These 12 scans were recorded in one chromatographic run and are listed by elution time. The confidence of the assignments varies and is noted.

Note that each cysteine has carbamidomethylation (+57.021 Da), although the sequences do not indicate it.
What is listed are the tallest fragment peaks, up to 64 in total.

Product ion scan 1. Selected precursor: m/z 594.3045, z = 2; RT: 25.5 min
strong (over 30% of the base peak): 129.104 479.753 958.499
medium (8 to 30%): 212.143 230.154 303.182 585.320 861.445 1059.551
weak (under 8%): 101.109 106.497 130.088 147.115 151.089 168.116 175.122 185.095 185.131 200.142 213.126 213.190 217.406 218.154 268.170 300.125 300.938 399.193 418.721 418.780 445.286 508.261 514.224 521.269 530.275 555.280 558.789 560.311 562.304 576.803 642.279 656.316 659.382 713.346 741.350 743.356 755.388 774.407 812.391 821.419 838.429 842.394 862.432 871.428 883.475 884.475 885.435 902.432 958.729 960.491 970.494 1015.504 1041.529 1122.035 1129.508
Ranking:
#1 ATIM(ox)VTHDQR (fairly high)
Error: +15.1 ppm
Explained intensity: 11%
Precursor neutral mass: 1186.594 Da
Ion assignments:
y1 175.122
b3-18 268.170
y2 303.182
y8^2 508.261
y4 555.280
y9^2 558.789
parent-64^2 562.304
y5 656.316
y6 755.388
y7-64 838.429
b8 885.435
y7 902.432
y8 1015.504

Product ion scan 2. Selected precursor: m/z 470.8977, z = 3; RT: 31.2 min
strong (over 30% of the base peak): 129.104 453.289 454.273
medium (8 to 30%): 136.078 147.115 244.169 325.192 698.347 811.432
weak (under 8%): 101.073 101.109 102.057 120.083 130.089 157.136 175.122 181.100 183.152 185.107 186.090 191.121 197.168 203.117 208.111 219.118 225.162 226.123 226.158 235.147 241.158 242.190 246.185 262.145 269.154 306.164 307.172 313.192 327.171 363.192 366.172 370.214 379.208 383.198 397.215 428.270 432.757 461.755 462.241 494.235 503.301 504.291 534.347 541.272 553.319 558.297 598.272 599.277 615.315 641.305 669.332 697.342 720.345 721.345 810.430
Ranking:
#1 KPGEEQTFMTDK (fairly high)
Error: +15.3 ppm
Explained intensity: 18%
Precursor neutral mass: 1409.671 Da
Ion assignments:
imm. Q 101.073
a1 101.109
imm. E 102.057
imm. F 120.083
y1-18 129.104
y1-17 130.089
y1 147.115
b2 226.158
y2 262.145
y3 363.192
y4 494.235
b5 541.272
y5 641.305
b6 669.332

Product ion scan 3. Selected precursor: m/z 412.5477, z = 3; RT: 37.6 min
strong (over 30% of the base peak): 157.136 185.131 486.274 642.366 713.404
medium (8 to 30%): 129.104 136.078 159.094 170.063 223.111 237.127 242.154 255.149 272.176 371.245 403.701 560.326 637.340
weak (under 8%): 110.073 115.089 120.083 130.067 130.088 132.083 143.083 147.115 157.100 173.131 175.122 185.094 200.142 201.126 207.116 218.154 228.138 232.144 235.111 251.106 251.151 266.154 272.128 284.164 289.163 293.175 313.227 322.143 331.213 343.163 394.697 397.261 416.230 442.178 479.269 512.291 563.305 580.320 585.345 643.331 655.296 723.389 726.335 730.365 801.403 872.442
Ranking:
#1 ISYAASMDHLK (fairly high)
Error: +15.9 ppm
Explained intensity: 12%
Precursor neutral mass: 1234.621 Da
Ion assignments:
imm. H 110.073
y1-18 129.104
y1-17 130.088
imm. Y 136.078
y1 147.115
a2 173.131
b2 201.126
y3 397.261
y4 512.291
y5 643.331
y6 730.365
y7 801.403
y8 872.442

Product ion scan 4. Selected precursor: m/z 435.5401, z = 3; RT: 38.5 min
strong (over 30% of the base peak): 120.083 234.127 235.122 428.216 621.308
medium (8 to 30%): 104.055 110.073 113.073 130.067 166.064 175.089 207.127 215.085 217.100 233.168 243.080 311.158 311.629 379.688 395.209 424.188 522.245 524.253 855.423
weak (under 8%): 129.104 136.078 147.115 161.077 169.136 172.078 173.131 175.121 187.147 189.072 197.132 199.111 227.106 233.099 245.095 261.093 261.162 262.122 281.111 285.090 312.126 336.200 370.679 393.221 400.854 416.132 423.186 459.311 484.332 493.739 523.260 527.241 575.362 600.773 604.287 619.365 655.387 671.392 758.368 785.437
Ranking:
#1 NFGMPHPEGYR (high)
Error: +16.6 ppm
Explained intensity: 70%
Precursor neutral mass: 1303.598 Da
Ion assignments:
imm. M 104.055
imm. H 110.073
imm. F 120.083
imm. Y 136.078
int. GM-28 161.077
y1 175.121
int. GM 189.072
int. PE-28 199.111
int. PH-28 207.127
int. PE 227.106
a2 234.127
int. PH 235.122
b2-17 245.095
b2 262.122
y5^2 311.158
y6-18^2 370.679
y6^2 379.688
y3 395.209
int. GMPH 423.186
y7^2 428.216
y8^2 493.739
y9^2 522.245
y4 524.253
y5-17 604.287
y5 621.308
y6 758.368
y7 855.423

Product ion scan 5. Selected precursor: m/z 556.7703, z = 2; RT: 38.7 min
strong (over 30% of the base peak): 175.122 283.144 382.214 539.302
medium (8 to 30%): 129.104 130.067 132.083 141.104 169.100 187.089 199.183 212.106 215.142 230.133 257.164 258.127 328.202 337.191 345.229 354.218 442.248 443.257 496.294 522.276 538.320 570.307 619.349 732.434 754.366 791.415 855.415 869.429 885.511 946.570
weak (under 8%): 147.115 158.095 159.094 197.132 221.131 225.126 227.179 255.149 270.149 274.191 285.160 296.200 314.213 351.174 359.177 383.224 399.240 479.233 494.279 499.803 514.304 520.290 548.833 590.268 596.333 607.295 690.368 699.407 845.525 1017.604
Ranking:
#1 AWTFQQGM(ox)K (fairly high)
Error: +12.6 ppm
Explained intensity: 18%
Precursor neutral mass: 1111.526 Da
Ion assignments:
y1-18 129.104
y1 147.115
imm. W 159.094
a2 230.133
b2 258.127
y3 351.174
b3 359.177
y4 479.233
y5-17 590.268
y5 607.295
y6-64 690.368
y6 754.366
y7-64 791.415
y7 855.415

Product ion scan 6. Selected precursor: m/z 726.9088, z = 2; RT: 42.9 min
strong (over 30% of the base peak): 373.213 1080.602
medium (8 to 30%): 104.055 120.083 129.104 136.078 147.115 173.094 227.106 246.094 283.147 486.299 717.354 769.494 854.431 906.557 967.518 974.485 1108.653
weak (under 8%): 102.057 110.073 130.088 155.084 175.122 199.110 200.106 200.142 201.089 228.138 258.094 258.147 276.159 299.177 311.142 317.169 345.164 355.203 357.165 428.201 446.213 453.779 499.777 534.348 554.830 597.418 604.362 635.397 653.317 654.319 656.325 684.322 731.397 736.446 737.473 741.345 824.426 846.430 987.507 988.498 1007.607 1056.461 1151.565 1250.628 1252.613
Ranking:
#1 GGMVTTHGIIIPEK (high)
Error: +15.4 ppm
Explained intensity: 67%
Precursor neutral mass: 1451.803 Da
Ion assignments:
imm. E 102.057
imm. M 104.055
imm. H 110.073
y1-18 129.104
y1-17 130.088
y1 147.115
int. PE-28 199.110
int. PE 227.106
b3 246.094
y2-18 258.147
y2 276.159
a4 317.169
b4 345.164
y3-18 355.203
y3 373.213
b5-18 428.201
b5 446.213
y8^2 453.779
y4 486.299
y10^2 554.830
y11^2 604.362
a7 656.325
b7 684.322
b8 741.345
y7 769.494
b9 854.431
y8 906.557
b10 967.518
y9 1007.607
b11 1080.602
y10 1108.653

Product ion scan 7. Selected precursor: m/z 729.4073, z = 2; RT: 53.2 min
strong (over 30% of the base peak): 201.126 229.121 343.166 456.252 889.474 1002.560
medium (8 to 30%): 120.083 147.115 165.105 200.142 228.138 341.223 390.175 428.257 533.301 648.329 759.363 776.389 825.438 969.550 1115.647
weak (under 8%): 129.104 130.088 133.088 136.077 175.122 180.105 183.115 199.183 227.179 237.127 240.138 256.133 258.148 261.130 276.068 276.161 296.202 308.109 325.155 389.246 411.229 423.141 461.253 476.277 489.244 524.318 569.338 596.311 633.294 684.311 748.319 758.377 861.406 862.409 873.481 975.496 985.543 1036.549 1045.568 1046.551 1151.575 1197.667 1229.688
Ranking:
#1 DINIILQDGSIEK (high)
Error: +15.6 ppm
Explained intensity: 72%
Precursor neutral mass: 1456.800 Da
Ion assignments:
y1-18 129.104
y1-17 130.088
y1 147.115
int. II-28 199.183
int. IN-28 200.142
a2 201.126
int. II 227.179
int. IN 228.138
b2 229.121
y2-18 258.148
y2 276.161
b3-18 325.155
int. INI 341.223
b3 343.166
y3 389.246
a4 428.257
b4 456.252
y4 476.277
y5 533.301
b5 569.338
y6 648.329
y7-18 758.377
y7-17 759.363
y7 776.389
y8 889.474
y9 1002.560
y10 1115.647
y11 1229.688
Probably co-isolated: FCDYSYYSILK, charge 2, m/z 729.85; its peaks: b2 308.109, b3 423.141, y7 873.481, y8 1036.549, y9 1151.575

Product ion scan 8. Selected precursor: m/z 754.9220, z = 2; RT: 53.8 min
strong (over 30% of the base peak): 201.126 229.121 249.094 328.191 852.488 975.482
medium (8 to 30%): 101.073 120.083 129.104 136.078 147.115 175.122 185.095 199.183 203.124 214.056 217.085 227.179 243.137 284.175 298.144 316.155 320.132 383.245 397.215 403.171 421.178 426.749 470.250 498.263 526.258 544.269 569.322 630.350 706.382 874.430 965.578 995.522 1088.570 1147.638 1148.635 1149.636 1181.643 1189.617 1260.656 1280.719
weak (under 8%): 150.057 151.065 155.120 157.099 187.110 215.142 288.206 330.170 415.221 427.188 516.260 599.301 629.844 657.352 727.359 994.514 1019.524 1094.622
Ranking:
#1 DIVSELPGAMIVHK (high)
Error: +15.0 ppm
Explained intensity: 52%
Precursor neutral mass: 1507.829 Da
Ion assignments:
y1-18 129.104
y1 147.115
int. VS 187.110
a2 201.126
int. EL-28 215.142
int. SE 217.085
b2 229.121
int. EL 243.137
y2 284.175
int. VSE-18 298.144
int. VSE 316.155
b3 328.191
int. SEL 330.170
y3 383.245
b4-18 397.215
b4 415.221
y8^2 426.749
int. PGAMI 470.250
b5-18 526.258
b5 544.269
int. PGAMIV 569.322
b6 657.352
y8 852.488
y9 965.578
y10 1094.622
y11 1181.643
y12 1280.719
Probably co-isolated: TM(ox)ATITFQNYFR, charge 2, m/z 754.87; its peaks: y1 175.122, b2 249.094, b3 320.132, b4 421.178, y4 599.301, y5 727.359, y6 874.430, y7 975.482, y8 1088.570, y9 1189.617, y10 1260.656

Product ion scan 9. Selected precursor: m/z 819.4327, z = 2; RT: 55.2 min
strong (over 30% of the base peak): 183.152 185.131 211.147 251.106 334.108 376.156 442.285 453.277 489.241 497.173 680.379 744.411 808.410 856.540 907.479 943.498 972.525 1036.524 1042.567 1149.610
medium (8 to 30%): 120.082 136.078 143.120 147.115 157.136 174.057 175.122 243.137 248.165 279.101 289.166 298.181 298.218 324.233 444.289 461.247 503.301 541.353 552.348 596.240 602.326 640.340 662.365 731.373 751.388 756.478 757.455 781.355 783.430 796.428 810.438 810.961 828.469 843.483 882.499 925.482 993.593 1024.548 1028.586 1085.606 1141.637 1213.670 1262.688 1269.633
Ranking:
#1 DYPLIEVGTM(ox)TLNR (fairly high)
Error: +23.1 ppm
Explained intensity: 45%
Precursor neutral mass: 1636.851 Da
Ion assignments:
imm. Y 136.078
y1 175.122
a2 251.106
b2 279.101
y2 289.166
int. PLI 324.233
b3 376.156
int. PLIE 453.277
a4 461.247
b4 489.241
y4 503.301
int. PLIEV 552.348
b5 602.326
y12^2 680.379
b6 731.373
y7-64 744.411
y6 751.388
y7 808.410
y8-64 843.483
y8 907.479
y9-64 972.525
y9 1036.524
y10-64 1085.606
y10 1149.610
y11 1262.688
Probably co-isolated: ALIANMVEGVSTGFTK, charge 2, m/z 819.44; its peaks: y1 147.115, b2 185.131, y2 248.165, b3 298.218, y6 640.340, y8 796.428, y10 1024.548, y12 1269.633

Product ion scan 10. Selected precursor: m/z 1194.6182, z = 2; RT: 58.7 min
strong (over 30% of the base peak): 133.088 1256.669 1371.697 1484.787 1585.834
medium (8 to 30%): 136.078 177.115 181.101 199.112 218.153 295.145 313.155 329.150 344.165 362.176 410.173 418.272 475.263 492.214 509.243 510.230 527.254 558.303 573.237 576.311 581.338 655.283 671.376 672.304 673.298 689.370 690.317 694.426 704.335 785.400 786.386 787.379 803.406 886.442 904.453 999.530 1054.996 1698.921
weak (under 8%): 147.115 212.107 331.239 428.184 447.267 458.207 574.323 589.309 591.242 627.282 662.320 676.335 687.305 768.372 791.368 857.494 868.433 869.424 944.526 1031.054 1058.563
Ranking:
#1 VDNPTYLTIDPTNSYLYSIAK (high)
Error: +13.5 ppm
Explained intensity: 75%
Precursor neutral mass: 2387.222 Da
Ion assignments:
imm. Y 136.078
y1 147.115
int. PT-18 181.101
int. PT 199.112
int. NP 212.107
y2 218.153
int. NPT-18 295.145
int. NPT 313.155
b3 329.150
y3 331.239
int. PTY-18 344.165
int. PTY 362.176
y4 418.272
int. DNPT 428.184
int. PTYL 475.263
b5-18 509.243
b5-17 510.230
b5 527.254
int. PTYLT 576.311
y5 581.338
a6 662.320
b6-18 672.304
b6-17 673.298
int. PTNSYL 676.335
b6 690.317
y6 694.426
b7-18 785.400
b7-17 786.386
b7 803.406
y7 857.494
b8-18 886.442
b8 904.453
y8 944.526
b9-18 999.530
y9 1058.563
y11 1256.669
y12 1371.697
y13 1484.787
y14 1585.834
y15 1698.921

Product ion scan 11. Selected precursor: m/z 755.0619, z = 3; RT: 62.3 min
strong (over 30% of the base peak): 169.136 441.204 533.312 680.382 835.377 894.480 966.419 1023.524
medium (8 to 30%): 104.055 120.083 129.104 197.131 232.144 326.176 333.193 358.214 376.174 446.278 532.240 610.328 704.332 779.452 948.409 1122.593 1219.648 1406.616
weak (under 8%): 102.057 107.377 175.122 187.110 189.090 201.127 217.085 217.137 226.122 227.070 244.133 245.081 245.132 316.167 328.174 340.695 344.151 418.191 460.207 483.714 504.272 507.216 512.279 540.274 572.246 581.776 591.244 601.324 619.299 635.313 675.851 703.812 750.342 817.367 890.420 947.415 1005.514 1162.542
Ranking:
#1 VTAADSVFPFAQAETAWLPNK (low)
Precursor neutral mass: 2262.164 Da
Ion assignments:
imm. F 120.083
b2 201.127
y2-17 244.133
y3 358.214

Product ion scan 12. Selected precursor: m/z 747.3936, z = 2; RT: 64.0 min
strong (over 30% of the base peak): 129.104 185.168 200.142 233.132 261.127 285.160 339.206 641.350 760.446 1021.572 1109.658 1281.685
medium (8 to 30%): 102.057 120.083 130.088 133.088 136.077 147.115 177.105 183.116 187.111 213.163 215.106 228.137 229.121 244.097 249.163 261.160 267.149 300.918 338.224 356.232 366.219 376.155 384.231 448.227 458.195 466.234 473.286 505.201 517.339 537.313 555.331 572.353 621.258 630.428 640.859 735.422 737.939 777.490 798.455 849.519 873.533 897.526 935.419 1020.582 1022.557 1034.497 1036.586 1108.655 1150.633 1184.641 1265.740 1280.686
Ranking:
#1 DVENYIPFEVLR (fairly high)
Error: +11.0 ppm
Explained intensity: 18%
Precursor neutral mass: 1492.773 Da
Ion assignments:
imm. E 102.057
imm. F 120.083
imm. Y 136.077
a2 187.111
b2 215.106
b4 458.195
b5 621.258
y6 760.446
y7 873.533
y9 1150.633

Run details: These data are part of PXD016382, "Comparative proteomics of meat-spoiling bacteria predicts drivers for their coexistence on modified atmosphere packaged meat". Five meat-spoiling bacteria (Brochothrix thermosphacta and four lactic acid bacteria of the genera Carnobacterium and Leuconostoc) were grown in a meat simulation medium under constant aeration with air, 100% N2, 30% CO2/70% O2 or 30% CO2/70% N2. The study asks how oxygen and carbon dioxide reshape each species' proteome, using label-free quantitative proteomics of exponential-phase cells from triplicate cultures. Recorded for this sample: material: bacterial cells; medium: meat simulation medium; time: exponential growth phase. Protease for the digest: trypsin. The fragmentation method was HCD, and the measurements were made on Q Exactive HF-X.